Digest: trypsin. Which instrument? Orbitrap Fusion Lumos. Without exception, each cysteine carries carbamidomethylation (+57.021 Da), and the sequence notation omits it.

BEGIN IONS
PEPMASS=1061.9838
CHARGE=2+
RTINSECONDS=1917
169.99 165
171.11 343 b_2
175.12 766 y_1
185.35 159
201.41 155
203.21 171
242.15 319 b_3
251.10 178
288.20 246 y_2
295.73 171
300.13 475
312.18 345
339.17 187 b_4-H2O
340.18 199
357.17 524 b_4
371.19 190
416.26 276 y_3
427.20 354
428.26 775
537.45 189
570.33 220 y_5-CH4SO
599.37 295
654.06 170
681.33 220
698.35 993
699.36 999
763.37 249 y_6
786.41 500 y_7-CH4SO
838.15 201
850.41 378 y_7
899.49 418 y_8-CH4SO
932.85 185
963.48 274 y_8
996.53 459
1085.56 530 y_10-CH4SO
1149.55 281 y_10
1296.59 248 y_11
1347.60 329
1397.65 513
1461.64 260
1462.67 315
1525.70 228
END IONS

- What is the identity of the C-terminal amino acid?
  Arginine, R.

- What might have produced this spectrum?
  AVADLQNDM[Oxidation]GELSEM[Oxidation]AQIR (0.99)

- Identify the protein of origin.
  Aromatic amino acid hydroxylase (Fjoh_1902, A5FIM7), residues 195 to 213.

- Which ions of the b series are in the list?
  b2, b3 and b4.

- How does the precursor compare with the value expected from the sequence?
  That is an error of -6.6 ppm, since the calculated m/z is 1061.9908.